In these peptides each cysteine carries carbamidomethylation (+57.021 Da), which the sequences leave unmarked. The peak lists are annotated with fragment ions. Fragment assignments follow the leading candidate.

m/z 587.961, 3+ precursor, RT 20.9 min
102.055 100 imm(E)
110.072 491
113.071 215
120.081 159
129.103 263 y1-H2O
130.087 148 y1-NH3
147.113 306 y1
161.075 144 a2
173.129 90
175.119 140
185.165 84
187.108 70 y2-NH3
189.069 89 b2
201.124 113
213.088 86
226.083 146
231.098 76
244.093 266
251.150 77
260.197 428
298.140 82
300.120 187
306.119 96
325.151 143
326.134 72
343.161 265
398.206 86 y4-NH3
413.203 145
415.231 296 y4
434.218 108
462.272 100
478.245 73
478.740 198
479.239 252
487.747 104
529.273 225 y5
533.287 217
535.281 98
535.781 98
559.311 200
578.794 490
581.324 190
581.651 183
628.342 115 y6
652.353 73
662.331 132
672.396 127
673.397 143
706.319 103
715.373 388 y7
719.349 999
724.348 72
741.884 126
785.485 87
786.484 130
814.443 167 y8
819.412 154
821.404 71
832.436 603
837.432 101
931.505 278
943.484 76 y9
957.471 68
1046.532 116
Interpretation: GMETVSLTEVSVNPNGK [secure, 99%]
Modifications: none | Formula: C73H124N20O28S | Matched intensity: 21% | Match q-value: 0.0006 | From protein: Lipoprotein (VC_1895, Q9KQV3) | Residues: 102-118 | Organism: Vibrio cholerae

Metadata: Source species: Vibrio cholerae O1 biovar El Tor str. N16961. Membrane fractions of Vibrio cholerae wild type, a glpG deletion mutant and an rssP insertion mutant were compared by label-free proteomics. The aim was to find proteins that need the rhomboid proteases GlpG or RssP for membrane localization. Conditions of this sample: strain: N16961; material: membrane fraction; fraction: gel band 10. Digestion protease: trypsin. Measured on Orbitrap Fusion Lumos.